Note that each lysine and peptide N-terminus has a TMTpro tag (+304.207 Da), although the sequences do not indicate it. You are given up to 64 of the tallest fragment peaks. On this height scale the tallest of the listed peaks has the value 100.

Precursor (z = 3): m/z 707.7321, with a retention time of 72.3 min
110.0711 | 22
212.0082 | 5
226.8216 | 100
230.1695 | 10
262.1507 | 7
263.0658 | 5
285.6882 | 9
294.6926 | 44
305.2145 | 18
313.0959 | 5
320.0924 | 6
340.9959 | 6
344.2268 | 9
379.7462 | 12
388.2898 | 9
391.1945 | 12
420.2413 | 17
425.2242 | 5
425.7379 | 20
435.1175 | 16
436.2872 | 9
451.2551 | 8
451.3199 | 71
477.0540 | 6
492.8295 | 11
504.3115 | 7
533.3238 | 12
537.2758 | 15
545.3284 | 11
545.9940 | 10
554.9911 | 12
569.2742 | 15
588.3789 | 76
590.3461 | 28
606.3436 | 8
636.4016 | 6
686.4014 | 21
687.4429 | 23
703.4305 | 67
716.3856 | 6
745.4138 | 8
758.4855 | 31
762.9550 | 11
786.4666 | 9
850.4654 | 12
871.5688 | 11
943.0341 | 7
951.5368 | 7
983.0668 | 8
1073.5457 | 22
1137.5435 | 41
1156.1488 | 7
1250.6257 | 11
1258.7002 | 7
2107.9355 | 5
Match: DIGIM[Oxidation]DGDLLAVHK
ID confidence: 0.99
Elemental formula: C81[13C]14H159N19[15N]4O28S | Calculated monoisotopic mass: 2120.1797 Da | Precursor error: -2.4 ppm | Share of listed intensity explained: 63% | Measured neutral mass: 2120.174 Da
Labelled peaks: 451.3199 [y1], 588.3789 [y2], 294.6926 [y2^2], 687.4429 [y3], 344.2268 [y3^2], 758.4855 [y4], 379.7462 [y4^2], 871.5688 [y5], 436.2872 [y5^2], 492.8295 [y6^2], 420.2413 [b1], 533.3238 [b2], 590.3461 [b3], 703.4305 [b4], 850.4654 [b5], 1137.5435 [b8], 1250.6257 [b9], 786.4666 [b5-64], 1073.5457 [b8-64], 686.4014 [parent-64^3], 320.0924 [internal-M[Oxidation]DG], 435.1175 [internal-M[Oxidation]DGD], 110.0711 [immonium H], 305.2145 [intact tag]

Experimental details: The proteins were cleaved with trypsin. Mass spectrometer used: Orbitrap Fusion Lumos.